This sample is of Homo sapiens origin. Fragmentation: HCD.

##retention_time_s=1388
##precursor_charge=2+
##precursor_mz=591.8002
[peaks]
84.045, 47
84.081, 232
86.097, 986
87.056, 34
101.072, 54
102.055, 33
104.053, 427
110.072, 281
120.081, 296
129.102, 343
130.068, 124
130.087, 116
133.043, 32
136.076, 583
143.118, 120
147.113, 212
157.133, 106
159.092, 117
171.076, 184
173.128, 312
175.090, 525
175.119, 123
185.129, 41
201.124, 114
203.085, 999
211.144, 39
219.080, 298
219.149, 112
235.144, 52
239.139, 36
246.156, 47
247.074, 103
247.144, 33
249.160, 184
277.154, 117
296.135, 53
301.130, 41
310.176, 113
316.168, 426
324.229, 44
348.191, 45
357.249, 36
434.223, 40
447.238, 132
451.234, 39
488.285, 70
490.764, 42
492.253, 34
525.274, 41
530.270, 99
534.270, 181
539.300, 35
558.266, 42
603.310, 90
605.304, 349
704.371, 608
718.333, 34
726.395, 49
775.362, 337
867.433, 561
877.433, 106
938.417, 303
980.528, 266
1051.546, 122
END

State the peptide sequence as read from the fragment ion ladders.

With m/z 591.8002 and charge 2+, the precursor has a neutral mass of 1181.586 Da.

y series, C-terminal residue first, counted from water plus a proton (19.018):
y1 147.113: +128.095 = K
y2 310.176: +163.063 = Y
y3 447.238: +137.062 = H
y4 534.270: +87.032 = S
y5 605.304: +71.034 = A
y6 704.371: +99.067 = V
y7 867.433: +163.062 = Y
y8 980.528: +113.095 = L/I
y9 1051.546: +71.018 = A
Whole peptide (MH+) minus the last y ion: 131.05 = M

Reading the b ions from the N-terminus, with a proton (1.007) as the start:
b2 203.085: +202.078 = a gap that may be A + M, or D + S, or T + T (this step gives no order)
b3 316.168: +113.083 = L/I

This spectrum was matched to MALYVASHYK, which has a computed mass of 1181.590 Da. Note that the steps do not separate L from I.

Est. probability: 99%
Identified fragments: 147.113 is y1 +K; 310.176 is y2 +Y; 447.238 is y3 +H; 534.270 is y4 +S; 605.304 is y5 +A; 704.371 is y6 +V; 867.433 is y7 +Y; 434.223 is y7²⁺; 980.528 is y8 +L; 490.764 is y8²⁺; 1051.546 is y9 +A; 203.085 is b2 +MA; 316.168 is b3 +L; 129.102 is y1-H2O; 130.087 is y1-NH3; 175.090 is a2; 157.133 is internal AL-CO; 185.129 is internal AL; 249.160 is internal LY-CO; 277.154 is internal LY; 296.135 is internal ASH; 301.130 is internal HY; 348.191 is internal ALY; 84.081 is K-NH3 immonium; 86.097 is L/I immonium; 104.053 is M immonium; 110.072 is H immonium; 136.076 is Y immonium